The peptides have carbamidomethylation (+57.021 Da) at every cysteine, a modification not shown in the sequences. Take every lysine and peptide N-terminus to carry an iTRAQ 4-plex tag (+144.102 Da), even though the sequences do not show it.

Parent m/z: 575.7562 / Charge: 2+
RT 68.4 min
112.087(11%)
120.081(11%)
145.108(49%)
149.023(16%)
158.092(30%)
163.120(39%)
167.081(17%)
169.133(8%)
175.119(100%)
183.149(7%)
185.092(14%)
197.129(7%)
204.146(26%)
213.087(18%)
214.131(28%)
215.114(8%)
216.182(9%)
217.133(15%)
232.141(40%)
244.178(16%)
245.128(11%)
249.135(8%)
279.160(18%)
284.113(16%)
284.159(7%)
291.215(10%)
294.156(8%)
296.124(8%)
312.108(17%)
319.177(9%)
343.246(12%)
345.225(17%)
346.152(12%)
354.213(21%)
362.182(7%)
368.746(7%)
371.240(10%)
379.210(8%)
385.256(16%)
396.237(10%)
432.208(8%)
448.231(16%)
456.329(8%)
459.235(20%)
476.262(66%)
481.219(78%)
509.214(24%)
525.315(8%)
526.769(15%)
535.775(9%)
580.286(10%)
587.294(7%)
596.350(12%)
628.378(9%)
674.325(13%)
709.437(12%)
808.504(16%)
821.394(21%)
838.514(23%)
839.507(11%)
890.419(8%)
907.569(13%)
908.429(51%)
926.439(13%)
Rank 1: S(ph)FSEPFGR
Posterior probability: 65%
Other candidates: SFS(ph)EPFGR (prob. 35%)
Observed mass: 1149.498 Da
Marked peaks, taking the likeliest candidate: 112.087 immonium R-17, 120.081 immonium F, 145.108 intact tag, 158.092 y1-17, 175.119 y1, 214.131 y2-18, 215.114 y2-17, 232.141 y2, 284.113 a1, 312.108 b1, 362.182 y3-17, 379.210 y3, 448.231 b3-98, 459.235 y4-17, 476.262 y4, 526.769 precursor-98^2, 587.294 y5-18, 674.325 b5-98, 821.394 b6-98

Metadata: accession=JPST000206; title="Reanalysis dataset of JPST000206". Taxonomy: Homo sapiens. Quantitative phosphoproteomics comparing a metastatic clone of the colorectal cancer cell line HCT116 with its non-metastatic parent clone. Recorded for this sample: strain: HCT116; material: cells; extract: IMAC phosphopeptide enrichment; itraq mix: metastatic clone (116, 117) and non-metastatic parent clone (114, 115). Proteins were cut into peptides with trypsin. Run on LTQ Orbitrap Velos.